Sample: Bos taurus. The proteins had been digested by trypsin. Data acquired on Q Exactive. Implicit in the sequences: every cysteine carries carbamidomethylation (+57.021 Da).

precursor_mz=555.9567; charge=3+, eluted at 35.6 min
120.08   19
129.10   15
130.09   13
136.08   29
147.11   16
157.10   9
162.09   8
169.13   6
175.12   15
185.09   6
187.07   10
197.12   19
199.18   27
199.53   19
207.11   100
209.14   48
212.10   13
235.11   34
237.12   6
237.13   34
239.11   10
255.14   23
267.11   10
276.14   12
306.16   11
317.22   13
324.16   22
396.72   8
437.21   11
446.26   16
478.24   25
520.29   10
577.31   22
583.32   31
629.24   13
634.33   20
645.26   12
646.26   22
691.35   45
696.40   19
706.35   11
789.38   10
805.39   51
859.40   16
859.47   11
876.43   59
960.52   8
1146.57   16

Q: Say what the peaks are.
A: 147.11 -> y1, 317.22 -> y3, 446.26 -> y4, 583.32 -> y5, 696.40 -> y6, 859.47 -> y7, 960.52 -> y8, 1146.57 -> y10, 237.13 -> b2, 324.16 -> b3, 520.29 -> b5, 577.31 -> b6, 706.35 -> b7, 129.10 -> y1-H2O, 130.09 -> y1-NH3, 306.16 -> b3-H2O, 789.38 -> b8-H2O, 209.14 -> a2, 437.21 -> internal IHEG, 136.08 -> Imm-Y

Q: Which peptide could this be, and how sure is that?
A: {"HVSPVGETYIHEGLK": "99%"}

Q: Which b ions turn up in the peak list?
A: b2, b3, b5, b6 and b7.

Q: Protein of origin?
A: Anthrax toxin receptor (ANTXR2, A0AAA9RZM4), residues 111 to 125.

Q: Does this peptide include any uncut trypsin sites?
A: No site was missed.